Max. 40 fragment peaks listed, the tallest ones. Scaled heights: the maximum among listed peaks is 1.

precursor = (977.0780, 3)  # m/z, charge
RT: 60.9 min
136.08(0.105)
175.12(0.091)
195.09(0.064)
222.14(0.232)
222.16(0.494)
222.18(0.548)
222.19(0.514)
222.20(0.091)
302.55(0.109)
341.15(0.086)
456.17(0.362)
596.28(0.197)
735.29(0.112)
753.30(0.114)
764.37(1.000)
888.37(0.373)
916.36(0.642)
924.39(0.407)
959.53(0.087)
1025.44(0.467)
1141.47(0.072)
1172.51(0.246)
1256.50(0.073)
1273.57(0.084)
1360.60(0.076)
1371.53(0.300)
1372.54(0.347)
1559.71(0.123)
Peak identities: 175.12 is y1, 596.28 is y5, 764.37 is y7, 924.39 is y8, 1025.44 is y9, 1172.51 is y10, 1273.57 is y11, 1360.60 is y12, 753.30 is b6, 916.36 is b7, 1141.47 is b9, 1256.50 is b10, 1371.53 is b11, 735.29 is b6-H2O, 888.37 is a7, 341.15 is int PQD, 456.17 is int PQDD, 136.08 is Imm-Y, 1372.54 is b11 iso1
Hits:
1. C(+57.02)RDAYSYPQDDPTSTFTC(+57.02)PAGSNYR [high, 99%]
Modified residues: carbamidomethylation on C1 and carbamidomethylation on C18
Explained intensity: 69%
Bond coverage: 13 of 24
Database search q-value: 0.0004
From protein: Osmotin-like protein OSM34 (KK1_013590, A0A151TJU2)
Protein positions: 133-157
Residues whose order the peaks leave open: C1-S6, P8-Q9, P12-T13, P19-A20, G21-Y24

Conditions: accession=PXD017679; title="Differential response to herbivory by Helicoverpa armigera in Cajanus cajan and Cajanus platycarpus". Sample from Cajanus cajan. The sample: material: leaf. Proteolysis: trypsin. Acquired on Q Exactive HF.